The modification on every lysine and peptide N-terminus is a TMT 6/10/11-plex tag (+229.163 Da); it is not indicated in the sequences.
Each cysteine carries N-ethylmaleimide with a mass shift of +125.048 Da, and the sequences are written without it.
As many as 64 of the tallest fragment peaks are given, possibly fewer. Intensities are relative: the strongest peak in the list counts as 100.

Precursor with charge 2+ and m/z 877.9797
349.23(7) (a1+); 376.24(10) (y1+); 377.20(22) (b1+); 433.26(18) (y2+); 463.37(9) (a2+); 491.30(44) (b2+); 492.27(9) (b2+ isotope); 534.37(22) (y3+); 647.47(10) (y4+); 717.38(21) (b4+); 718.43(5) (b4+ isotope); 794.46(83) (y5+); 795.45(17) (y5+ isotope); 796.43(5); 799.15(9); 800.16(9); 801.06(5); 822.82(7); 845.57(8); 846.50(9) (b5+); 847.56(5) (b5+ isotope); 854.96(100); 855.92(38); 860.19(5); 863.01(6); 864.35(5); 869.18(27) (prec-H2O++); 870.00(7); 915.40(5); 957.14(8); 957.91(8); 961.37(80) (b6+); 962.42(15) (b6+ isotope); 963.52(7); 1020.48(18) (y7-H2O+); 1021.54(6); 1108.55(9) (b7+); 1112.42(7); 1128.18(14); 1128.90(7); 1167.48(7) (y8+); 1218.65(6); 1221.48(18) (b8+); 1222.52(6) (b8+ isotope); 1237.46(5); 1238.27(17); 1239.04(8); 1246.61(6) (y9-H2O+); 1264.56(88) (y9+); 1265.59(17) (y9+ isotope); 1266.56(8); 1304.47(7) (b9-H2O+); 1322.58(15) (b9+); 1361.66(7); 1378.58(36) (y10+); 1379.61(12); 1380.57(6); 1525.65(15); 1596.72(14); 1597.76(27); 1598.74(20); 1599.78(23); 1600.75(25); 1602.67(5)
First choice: FNPET(fo)DFLTGK (90%)
PTMs: formylation on T5; Molecular formula: C75[13C]8H125N15[15N]2O24; Monoisotopic mass: 1753.9292 Da; Intensity explained: 58%; Backbone bonds with an ion: 10 of 10; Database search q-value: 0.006; Source protein: Aconitate hydratase, mitochondrial (Aco2, Q99KI0); Location: 507-517; Organism: Mus musculus; Observed mass: 1753.945 Da; Residues whose order the peaks leave open: none

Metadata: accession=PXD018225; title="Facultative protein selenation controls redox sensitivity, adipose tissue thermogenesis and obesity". Sample origin: Mus musculus. Tissue homogenized with TCEP and iodoacetamide or NEM alkylation, LysC/trypsin digestion, C18 SPE; nanoLC C18 180 min gradient, data-dependent MS/MS on Orbitrap (Fusion/Velos), some experiments with TMT SPS-MS3 quantitation. Peptides were produced with trypsin as the protease. Instrument used: LTQ Orbitrap Velos. Fragmentation used: CID. The fragment scans are low resolution (about ±0.5 m/z).